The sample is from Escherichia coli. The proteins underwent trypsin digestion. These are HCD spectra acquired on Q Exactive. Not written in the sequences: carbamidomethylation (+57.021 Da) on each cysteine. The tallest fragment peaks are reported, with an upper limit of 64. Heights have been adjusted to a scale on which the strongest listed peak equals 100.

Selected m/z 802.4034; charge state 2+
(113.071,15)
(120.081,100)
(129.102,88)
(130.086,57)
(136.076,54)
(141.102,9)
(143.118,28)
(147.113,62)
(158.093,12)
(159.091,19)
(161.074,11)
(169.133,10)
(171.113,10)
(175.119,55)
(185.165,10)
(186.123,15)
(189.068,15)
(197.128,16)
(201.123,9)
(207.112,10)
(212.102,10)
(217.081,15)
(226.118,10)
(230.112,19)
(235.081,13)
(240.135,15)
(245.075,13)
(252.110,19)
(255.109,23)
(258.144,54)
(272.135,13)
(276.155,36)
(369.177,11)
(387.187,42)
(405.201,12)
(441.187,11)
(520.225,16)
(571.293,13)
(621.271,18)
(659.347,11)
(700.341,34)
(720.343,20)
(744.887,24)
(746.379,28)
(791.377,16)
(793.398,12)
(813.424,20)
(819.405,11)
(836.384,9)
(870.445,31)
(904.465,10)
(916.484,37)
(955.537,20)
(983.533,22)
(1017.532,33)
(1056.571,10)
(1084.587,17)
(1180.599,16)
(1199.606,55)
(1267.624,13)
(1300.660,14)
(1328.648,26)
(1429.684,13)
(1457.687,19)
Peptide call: DRWLELGLTDEEK [almost certain, 99%]
Mods: none | Elemental formula: C70H110N18O25 | Precursor error: +2.1 ppm | Explained intensity: 58% | Source protein: DNA-directed RNA polymerase subunit beta (rpoB, P0A8V4) | Observed mass: 1602.792 Da
Marked peaks:
m/z 147.113: y1
m/z 276.155: y2
m/z 405.201: y3
m/z 520.225: y4
m/z 621.271: y5
m/z 791.377: y7
m/z 904.465: y8
m/z 744.887: y12++
m/z 272.135: b2
m/z 571.293: b4
m/z 700.341: b5
m/z 813.424: b6
m/z 870.445: b7
m/z 983.533: b8
m/z 1084.587: b9
m/z 1199.606: b10
m/z 1328.648: b11
m/z 1457.687: b12
m/z 129.102: y1-H2O
m/z 130.086: y1-NH3
m/z 258.144: y2-H2O
m/z 387.187: y3-H2O
m/z 255.109: b2-NH3
m/z 441.187: b3-NH3
m/z 720.343: b12-H2O++
m/z 955.537: a8
m/z 1300.660: a11
m/z 793.398: parent-H2O++
m/z 143.118: internal LG-CO
m/z 171.113: internal LG
m/z 217.081: internal TD
m/z 245.075: internal DE
m/z 159.091: imm W